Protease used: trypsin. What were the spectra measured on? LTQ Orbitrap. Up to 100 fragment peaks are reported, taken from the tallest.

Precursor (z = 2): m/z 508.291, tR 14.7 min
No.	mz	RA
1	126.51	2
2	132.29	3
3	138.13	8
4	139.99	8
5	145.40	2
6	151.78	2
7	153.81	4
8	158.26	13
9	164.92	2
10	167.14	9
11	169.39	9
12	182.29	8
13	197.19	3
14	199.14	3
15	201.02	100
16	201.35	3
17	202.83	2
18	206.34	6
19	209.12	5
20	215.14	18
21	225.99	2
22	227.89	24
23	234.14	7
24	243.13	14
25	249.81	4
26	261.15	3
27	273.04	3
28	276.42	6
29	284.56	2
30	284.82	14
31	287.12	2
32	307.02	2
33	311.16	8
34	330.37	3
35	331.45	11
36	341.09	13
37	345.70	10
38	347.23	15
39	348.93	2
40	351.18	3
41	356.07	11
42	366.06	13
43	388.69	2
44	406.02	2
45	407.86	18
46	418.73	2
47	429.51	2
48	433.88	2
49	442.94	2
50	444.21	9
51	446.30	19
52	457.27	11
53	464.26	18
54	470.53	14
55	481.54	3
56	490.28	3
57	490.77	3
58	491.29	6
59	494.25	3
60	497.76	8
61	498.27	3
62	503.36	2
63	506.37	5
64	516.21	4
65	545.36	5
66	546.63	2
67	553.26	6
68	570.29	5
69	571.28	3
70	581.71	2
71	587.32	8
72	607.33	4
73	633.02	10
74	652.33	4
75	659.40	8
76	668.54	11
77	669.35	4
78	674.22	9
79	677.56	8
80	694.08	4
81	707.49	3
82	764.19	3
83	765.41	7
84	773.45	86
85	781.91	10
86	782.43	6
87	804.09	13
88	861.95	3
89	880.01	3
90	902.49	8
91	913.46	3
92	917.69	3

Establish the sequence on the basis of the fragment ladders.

Precursor m/z = 508.291, charge = 2+, neutral mass = 1014.567 Da.

y ions read from the C-terminal end; the starting point is water plus a proton (19.018):
y2 234.14: +215.12 = a gap (could be K + S, in either order)
y3 347.23: +113.09 = L/I
y4 446.30: +99.07 = V
y5 545.36: +99.06 = V
y6 659.40: +114.04 = N
y7 773.45: +114.05 = N
y8 902.49: +129.04 = E
What is left from the last y ion to MH+: 113.08 = L/I

b series, read from the N-terminus, beginning at a proton (1.007):
b2 243.13: +242.12 = a gap (could be E + L/I, or K + N, in either order)
b 570.29: +327.16 = an unresolved gap
b 669.35: +99.06 = V
b 782.43: +113.08 = L/I
Delta mass, final b ion to full peptide (MH+ minus water): 215.13 = a gap (could be K + S, in either order)

Result: LENNVVL<gap 215.12>, incomplete where a mass is shown. Any L could be I.

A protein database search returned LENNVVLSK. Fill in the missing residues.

215.12 Da is SK, whose residues add up to 215.127.
Calculated mass 1014.571 Da; observed 1014.567 Da.

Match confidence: 99%
Marked peaks: 234.14 (y2), 347.23 (y3), 446.30 (y4), 545.36 (y5), 659.40 (y6), 773.45 (y7), 902.49 (y8), 243.13 (b2), 570.29 (b5), 669.35 (b6), 782.43 (b7), 553.26 (b5-NH3), 652.33 (b6-NH3), 765.41 (b7-NH3), 215.14 (a2)